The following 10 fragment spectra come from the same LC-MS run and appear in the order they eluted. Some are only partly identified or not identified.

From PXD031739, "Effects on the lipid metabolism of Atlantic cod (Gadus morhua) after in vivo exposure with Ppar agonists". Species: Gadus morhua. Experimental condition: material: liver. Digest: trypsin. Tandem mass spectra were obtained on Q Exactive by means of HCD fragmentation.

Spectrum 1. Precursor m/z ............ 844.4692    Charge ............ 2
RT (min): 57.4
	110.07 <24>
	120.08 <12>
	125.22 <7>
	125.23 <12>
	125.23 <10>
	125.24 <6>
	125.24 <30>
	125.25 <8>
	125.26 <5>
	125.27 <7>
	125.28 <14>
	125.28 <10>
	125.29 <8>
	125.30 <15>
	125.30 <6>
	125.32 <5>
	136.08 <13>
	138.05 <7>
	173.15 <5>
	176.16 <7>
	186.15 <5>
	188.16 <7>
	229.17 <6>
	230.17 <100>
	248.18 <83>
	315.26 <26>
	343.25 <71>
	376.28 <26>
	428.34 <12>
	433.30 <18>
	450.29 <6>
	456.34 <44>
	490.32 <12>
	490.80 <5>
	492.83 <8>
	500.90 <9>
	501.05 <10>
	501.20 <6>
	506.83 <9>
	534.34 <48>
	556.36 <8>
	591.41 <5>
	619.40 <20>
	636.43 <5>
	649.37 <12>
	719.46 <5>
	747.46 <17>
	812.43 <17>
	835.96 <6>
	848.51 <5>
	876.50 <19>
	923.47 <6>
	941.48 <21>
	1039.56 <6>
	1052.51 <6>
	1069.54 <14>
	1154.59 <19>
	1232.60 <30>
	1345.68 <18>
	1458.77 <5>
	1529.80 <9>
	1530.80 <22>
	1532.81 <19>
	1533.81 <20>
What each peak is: 230.17 = intact tag | 343.25 = b1 | 534.34 = y3 | 456.34 = b2 | 1232.60 = y8 | 315.26 = a1 | 376.28 = y1 | 941.48 = y6 | 619.40 = b3 | 1154.59 = b7 | 876.50 = b5 | 1345.68 = y9 | 433.30 = y2 | 812.43 = y5 | 747.46 = b4 | 1069.54 = y7 | 136.08 = Y immonium | 428.34 = a2 | 649.37 = y4 | 1039.56 = b6 | 923.47 = y6-18 | 1052.51 = y7-17 | 835.96 = precursor-17^2+ | 719.46 = a4 | 591.41 = a3 | 848.51 = a5
Candidates, best first: {"[TMT6plex]-LIYQEYDTGK[TMT6plex]": "very strong, 99%"}
Formula: C72[13C]8H124N14[15N]2O23
Intensity explained: 56%
Cleavages seen: 9 of 9

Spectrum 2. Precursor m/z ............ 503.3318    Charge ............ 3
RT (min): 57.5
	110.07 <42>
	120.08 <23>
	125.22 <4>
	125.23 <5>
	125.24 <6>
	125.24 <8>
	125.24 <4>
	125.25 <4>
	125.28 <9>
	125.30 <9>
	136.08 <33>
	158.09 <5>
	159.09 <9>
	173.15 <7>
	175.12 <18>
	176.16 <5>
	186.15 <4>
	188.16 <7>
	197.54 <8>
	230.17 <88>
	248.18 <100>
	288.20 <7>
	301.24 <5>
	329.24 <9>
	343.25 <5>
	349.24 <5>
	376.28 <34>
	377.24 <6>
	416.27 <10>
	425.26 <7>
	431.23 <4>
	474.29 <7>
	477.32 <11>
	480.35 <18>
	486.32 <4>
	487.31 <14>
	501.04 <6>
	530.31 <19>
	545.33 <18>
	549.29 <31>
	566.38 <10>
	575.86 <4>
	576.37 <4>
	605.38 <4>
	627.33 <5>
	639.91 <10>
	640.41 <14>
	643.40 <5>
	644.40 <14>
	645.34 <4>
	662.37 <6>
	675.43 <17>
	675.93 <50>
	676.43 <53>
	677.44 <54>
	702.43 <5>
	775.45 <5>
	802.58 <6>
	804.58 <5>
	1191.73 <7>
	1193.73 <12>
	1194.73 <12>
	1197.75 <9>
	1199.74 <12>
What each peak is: 230.17 = intact tag | 376.28 = y1 | 549.29 = b3 | 120.08 = F immonium | 480.35 = y4^2+ | 566.38 = y6^2+ | 377.24 = b1 | 662.37 = b4 | 775.45 = b5 | 349.24 = a1
Candidates, best first: {"[TMT6plex]-FGDILK[TMT6plex]K[TMT6plex]": "weak, 55%", "[TMT6plex]-FGDLLK[TMT6plex]K[TMT6plex]": "very weak, 35%"}
I/L variants: identical fragment masses.

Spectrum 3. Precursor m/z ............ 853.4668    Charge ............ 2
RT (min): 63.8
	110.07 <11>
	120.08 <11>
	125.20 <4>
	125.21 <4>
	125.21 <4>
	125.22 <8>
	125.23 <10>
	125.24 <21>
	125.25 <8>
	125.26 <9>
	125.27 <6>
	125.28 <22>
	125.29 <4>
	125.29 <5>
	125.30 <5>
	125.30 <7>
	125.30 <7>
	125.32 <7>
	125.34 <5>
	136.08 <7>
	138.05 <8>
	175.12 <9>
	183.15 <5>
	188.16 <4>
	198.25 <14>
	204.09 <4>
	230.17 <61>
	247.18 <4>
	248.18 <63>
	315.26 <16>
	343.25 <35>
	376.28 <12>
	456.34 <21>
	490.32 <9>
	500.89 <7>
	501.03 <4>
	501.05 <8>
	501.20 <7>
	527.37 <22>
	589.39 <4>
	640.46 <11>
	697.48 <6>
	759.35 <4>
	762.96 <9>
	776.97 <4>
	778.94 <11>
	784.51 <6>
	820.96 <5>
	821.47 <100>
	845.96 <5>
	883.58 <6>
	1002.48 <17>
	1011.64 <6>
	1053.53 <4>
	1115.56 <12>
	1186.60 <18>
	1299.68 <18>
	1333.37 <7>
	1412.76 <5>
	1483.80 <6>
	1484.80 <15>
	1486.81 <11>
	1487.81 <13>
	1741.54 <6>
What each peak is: 821.47 = precursor-64^2+ | 230.17 = intact tag | 343.25 = b1 | 527.37 = b3 | 456.34 = b2 | 1299.68 = y13-64 | 1186.60 = y12-64 | 1002.48 = y10-64 | 315.26 = a1 | 1115.56 = y11-64 | 640.46 = b4 | 175.12 = y1 | 784.51 = b6 | 1011.64 = b8 | 697.48 = b5 | 883.58 = b7 | 759.35 = y7-64
Candidates, best first: {"[TMT6plex]-LLALGSVQM[Oxidation]C[Carbamidomethyl]GVGR": "very strong, 99%"}
Formula: C69[13C]4H129N20[15N]O21S2
Intensity explained: 47%
Cleavages seen: 9 of 13

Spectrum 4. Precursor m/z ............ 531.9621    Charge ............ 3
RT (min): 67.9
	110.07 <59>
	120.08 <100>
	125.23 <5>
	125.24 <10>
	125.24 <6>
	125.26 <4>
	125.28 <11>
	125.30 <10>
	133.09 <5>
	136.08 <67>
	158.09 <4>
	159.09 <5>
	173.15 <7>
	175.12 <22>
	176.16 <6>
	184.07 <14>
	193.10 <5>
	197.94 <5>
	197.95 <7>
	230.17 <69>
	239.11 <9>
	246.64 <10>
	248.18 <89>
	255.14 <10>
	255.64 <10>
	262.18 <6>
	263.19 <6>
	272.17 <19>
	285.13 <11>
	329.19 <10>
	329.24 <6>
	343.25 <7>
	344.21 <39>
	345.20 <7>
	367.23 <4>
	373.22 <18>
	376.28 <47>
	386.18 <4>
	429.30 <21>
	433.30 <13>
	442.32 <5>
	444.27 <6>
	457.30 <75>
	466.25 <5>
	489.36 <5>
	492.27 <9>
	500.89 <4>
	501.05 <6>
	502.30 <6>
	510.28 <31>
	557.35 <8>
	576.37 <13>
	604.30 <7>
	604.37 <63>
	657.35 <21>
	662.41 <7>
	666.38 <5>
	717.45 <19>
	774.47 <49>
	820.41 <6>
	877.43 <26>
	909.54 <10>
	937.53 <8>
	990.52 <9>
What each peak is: 120.08 = F immonium | 457.30 = b2 | 230.17 = intact tag | 136.08 = Y immonium | 604.37 = b3 | 110.07 = H immonium | 774.47 = b5 | 344.21 = b1 | 510.28 = y4 | 877.43 = y7 | 175.12 = y1 | 429.30 = a2 | 657.35 = y5 | 717.45 = b4 | 272.17 = y2 | 373.22 = y3 | 576.37 = a3 | 285.13 = internal FH | 246.64 = y4-18^2+ | 909.54 = a6 | 255.14 = y2-17 | 255.64 = y4^2+ | 492.27 = y4-18 | 239.11 = internal HT | 990.52 = y8 | 937.53 = b6 | 820.41 = y6 | 158.09 = y1-17 | 386.18 = internal FHT
Candidates, best first: {"[TMT6plex]-NLFLGYFHTPR": "very strong, 99%"}
Formula: C74[13C]4H113N18[15N]O17
Intensity explained: 70%
Cleavages seen: 10 of 10

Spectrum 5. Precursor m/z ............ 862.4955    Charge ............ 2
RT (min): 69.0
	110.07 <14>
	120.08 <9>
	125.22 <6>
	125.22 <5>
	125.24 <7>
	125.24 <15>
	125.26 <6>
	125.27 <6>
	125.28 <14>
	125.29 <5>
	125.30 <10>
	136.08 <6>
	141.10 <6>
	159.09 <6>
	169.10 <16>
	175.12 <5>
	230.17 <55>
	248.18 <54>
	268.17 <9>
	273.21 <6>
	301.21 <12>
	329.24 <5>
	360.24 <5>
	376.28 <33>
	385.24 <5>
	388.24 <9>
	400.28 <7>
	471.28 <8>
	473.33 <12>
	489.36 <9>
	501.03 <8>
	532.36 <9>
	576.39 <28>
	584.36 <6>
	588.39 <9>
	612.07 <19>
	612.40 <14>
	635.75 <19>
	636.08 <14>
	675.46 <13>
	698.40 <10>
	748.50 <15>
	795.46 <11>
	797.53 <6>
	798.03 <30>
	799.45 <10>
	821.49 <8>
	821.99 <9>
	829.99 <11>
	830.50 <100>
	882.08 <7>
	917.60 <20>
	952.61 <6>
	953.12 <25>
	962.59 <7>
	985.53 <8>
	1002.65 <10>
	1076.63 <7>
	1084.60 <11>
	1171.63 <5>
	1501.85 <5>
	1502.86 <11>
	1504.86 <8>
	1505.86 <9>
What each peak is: 830.50 = precursor-64^2+ | 230.17 = intact tag | 376.28 = y1 | 576.39 = y3 | 675.46 = y4 | 301.21 = b1 | 1084.60 = b8-64 | 799.45 = b6-64 | 698.40 = b5-64 | 388.24 = b2 | 489.36 = y2 | 985.53 = b7-64 | 471.28 = b3-64 | 962.59 = y6 | 1076.63 = y7 | 584.36 = b4-64 | 273.21 = a1 | 159.09 = W immonium | 1171.63 = b9-64 | 360.24 = a2
Candidates, best first: {"[TMT6plex]-ASM[Oxidation]LNTWVSLK[TMT6plex]": "very strong, 99%"}
Formula: C72[13C]8H132N16[15N]2O21S
Intensity explained: 41%
Cleavages seen: 8 of 10

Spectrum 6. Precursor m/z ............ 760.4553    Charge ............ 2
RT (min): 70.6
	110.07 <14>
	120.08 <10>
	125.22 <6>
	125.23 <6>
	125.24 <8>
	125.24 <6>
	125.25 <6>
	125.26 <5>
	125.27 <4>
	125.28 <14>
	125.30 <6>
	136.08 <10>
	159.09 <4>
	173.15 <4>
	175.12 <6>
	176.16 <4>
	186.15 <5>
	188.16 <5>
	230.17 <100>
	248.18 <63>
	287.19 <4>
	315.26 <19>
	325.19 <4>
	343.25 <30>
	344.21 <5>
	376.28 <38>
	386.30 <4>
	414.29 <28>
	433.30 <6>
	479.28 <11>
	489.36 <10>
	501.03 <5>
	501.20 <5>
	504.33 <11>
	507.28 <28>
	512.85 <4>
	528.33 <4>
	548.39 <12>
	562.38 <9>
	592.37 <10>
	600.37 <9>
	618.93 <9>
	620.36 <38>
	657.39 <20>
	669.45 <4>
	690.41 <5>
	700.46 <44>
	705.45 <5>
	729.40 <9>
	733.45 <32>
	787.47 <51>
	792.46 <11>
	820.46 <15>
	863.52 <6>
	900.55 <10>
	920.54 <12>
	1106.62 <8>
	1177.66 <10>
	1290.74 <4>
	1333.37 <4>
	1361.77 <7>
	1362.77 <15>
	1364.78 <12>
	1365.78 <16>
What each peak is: 230.17 = intact tag | 787.47 = y4 | 620.36 = b4 | 376.28 = y1 | 733.45 = b5 | 507.28 = b3 | 504.33 = y2 | 479.28 = a3 | 900.55 = y5 | 592.37 = a4 | 136.08 = Y immonium | 344.21 = b2 | 705.45 = a5 | 690.41 = y3 | 287.19 = b1 | 159.09 = W immonium
Candidates, best first: {"[TMT6plex]-GGYILPWQK[TMT6plex]": "very strong, 99%"}
Formula: C68[13C]8H116N14[15N]2O16
Intensity explained: 41%
Cleavages seen: 8 of 8

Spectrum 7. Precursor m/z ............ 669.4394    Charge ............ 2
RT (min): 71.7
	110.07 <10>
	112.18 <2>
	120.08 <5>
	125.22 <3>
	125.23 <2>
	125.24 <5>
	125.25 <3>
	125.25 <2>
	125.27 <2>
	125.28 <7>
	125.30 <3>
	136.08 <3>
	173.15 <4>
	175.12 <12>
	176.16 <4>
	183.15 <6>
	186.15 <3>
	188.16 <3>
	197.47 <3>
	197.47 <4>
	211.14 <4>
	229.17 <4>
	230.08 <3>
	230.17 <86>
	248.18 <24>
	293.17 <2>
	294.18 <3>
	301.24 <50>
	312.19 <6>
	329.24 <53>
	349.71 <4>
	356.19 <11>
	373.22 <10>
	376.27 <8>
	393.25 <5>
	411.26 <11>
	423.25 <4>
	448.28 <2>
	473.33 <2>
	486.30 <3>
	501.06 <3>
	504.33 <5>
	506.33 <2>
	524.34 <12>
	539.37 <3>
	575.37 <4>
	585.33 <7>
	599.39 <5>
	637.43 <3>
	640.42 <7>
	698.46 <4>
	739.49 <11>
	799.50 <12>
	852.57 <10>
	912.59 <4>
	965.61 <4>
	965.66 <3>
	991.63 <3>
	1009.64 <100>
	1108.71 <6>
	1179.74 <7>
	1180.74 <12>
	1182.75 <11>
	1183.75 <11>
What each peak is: 1009.64 = y9 | 230.17 = intact tag | 329.24 = b1 | 301.24 = a1 | 175.12 = y1 | 524.34 = internal PITVI | 799.50 = y7 | 356.19 = y3-17 | 411.26 = internal PITV | 739.49 = b5 | 373.22 = y3 | 852.57 = b6 | 640.42 = b4 | 312.19 = internal PIT | 183.15 = internal PI-28 | 599.39 = y5 | 912.59 = y8 | 698.46 = y6 | 211.14 = internal PI | 965.66 = b7 | 486.30 = y4 | 294.18 = internal PIT-18 | 637.43 = internal PITVII | 991.63 = y9-18 | 539.37 = b3
Candidates, best first: {"[TMT6plex]-VPITVIIPTR": "very strong, 99%"}
Formula: C60[13C]4H113N14[15N]O15
Intensity explained: 68%
Cleavages seen: 8 of 9

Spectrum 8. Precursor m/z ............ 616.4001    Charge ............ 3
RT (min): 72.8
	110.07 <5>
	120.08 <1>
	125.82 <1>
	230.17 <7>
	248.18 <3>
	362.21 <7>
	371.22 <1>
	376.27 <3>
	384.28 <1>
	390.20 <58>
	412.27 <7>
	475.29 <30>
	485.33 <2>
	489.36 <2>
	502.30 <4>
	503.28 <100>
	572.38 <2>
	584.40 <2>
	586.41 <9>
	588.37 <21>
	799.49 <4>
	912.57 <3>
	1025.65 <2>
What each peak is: 586.41 = y3 | 230.17 = intact tag | 110.07 = H immonium | 799.49 = b6 | 912.57 = b7 | 376.27 = y1 | 1025.65 = b8 | 584.40 = b4 | 485.33 = b3 | 489.36 = y2
Candidates, best first: {"[TMT6plex]-VGVVSQLLVHPLK[TMT6plex]": "strong, 90%"}
Formula: C81[13C]8H153N19[15N]2O20
Intensity explained: 14%
Cleavages seen: 8 of 12

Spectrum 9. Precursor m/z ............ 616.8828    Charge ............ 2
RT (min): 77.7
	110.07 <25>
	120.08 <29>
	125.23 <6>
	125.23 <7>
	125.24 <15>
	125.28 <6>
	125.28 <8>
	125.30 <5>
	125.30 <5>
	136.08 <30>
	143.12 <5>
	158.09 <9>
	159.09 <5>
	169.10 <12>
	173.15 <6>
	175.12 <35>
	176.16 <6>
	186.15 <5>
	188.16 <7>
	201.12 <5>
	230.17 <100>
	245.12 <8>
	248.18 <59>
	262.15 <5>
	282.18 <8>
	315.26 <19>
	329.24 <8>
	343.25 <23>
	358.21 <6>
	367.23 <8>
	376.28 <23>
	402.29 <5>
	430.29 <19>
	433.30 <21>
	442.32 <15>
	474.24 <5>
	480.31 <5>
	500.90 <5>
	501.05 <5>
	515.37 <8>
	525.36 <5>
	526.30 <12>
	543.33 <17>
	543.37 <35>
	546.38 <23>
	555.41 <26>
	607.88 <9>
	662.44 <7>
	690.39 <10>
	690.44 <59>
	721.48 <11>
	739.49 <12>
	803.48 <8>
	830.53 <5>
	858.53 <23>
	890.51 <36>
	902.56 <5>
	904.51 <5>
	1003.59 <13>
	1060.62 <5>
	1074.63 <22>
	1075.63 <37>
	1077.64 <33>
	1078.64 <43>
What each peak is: 230.17 = intact tag | 690.44 = b4 | 890.51 = y8 | 175.12 = y1 | 543.37 = b3 | 120.08 = F immonium | 343.25 = b1 | 858.53 = b6 | 430.29 = b2 | 315.26 = a1 | 543.33 = y5 | 526.30 = y5-17 | 690.39 = y6 | 158.09 = y1-17 | 607.88 = precursor-18^2+ | 803.48 = y7 | 245.12 = y2-17 | 515.37 = a3 | 282.18 = internal PAL | 662.44 = a4 | 358.21 = y3-17 | 262.15 = y2 | 402.29 = a2 | 830.53 = a6 | 525.36 = b3-18
Candidates, best first: {"[TMT6plex]-LSLFPALSR": "very strong, 99%"}
Formula: C55[13C]4H98N13[15N]O14
Intensity explained: 48%
Cleavages seen: 7 of 8

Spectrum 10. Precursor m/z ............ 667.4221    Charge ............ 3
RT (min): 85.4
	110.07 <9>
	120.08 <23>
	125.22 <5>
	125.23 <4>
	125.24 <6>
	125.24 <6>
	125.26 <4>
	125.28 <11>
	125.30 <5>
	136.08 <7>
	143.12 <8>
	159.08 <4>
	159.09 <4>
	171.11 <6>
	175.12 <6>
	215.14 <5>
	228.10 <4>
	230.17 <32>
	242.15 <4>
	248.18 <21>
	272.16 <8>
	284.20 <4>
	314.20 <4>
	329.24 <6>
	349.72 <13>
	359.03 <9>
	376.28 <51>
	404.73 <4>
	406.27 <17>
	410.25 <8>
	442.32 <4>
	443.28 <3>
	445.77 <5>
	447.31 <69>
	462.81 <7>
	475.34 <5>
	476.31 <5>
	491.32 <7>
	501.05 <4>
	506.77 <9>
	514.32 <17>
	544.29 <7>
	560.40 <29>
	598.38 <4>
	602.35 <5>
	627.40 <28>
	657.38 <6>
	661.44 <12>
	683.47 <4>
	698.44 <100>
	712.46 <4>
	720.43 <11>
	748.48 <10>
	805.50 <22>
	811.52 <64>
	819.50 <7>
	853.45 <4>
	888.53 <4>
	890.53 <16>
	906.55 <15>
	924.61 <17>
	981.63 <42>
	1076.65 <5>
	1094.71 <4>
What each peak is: 698.44 = b5 | 447.31 = y2 | 811.52 = b6 | 376.28 = y1 | 981.63 = b8 | 230.17 = intact tag | 560.40 = y3 | 627.40 = b4 | 805.50 = y6 | 924.61 = b7 | 514.32 = b3 | 906.55 = y7 | 661.44 = y4 | 748.48 = y5 | 272.16 = internal GIT | 143.12 = internal LG-28 | 329.24 = b1 | 171.11 = internal LG | 215.14 = internal IT | 1076.65 = y9 | 284.20 = internal ILG | 159.08 = internal TG | 1094.71 = b9 | 888.53 = y7-18 | 443.28 = b2
Candidates, best first: {"[TMT6plex]-VNALAILGITGSTLAK[TMT6plex]": "very strong, 99%"}
Formula: C85[13C]8H164N20[15N]2O25
Intensity explained: 66%
Cleavages seen: 15 of 15